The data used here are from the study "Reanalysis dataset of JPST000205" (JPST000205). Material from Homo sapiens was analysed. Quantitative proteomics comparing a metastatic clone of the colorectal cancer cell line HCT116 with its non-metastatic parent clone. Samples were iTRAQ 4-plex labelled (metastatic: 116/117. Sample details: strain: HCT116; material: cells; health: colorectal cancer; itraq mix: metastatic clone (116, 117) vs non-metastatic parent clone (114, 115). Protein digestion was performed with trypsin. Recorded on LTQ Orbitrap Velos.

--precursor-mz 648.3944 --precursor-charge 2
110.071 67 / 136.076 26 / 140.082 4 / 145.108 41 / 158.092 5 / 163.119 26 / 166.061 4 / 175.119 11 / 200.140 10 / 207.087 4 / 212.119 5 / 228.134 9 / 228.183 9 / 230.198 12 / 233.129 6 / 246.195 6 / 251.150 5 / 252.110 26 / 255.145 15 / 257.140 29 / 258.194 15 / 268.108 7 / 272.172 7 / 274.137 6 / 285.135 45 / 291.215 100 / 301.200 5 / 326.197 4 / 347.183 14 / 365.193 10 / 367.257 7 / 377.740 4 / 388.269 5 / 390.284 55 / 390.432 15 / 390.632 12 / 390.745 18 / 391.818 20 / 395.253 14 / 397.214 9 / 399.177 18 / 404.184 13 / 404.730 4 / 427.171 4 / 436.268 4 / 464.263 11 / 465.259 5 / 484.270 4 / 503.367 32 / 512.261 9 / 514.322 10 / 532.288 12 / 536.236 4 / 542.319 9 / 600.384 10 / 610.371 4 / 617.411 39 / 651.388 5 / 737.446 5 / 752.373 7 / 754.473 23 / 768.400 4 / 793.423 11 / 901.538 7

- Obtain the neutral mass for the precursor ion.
  It comes to 1294.774 Da, via (m/z − 1.00728) × 2.

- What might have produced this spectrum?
  [iTRAQ4plex]-LHFHNLVK[iTRAQ4plex]
Confidence: secure
Close rivals: nothing close

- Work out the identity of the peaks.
  y1 at 291.215; imm. H at 110.071; y2 at 390.284; internal-HF at 285.135; cleaved tag at 145.108; y4 at 617.411; y3 at 503.367; internal-HF-CO at 257.140; internal-HN at 252.110; y5 at 754.473; internal-FHN at 399.177; b1 at 258.194; b2 at 395.253; a1 at 230.198; b5 at 793.423; internal-HNLV at 464.263; y4-NH3 at 600.384; internal-NL-CO at 200.140; internal-HNL at 365.193; a3 at 514.322; b3 at 542.319; internal-NL at 228.134; b5 2+ at 397.214; internal-FHNL at 512.261; a2 at 367.257; y6 at 901.538; y5-NH3 at 737.446; y5 2+ at 377.740; internal-HFHN at 536.236

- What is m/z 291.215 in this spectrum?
  m/z: 291.215 | Ion: y1 | Description: the last residue (K), charge 1+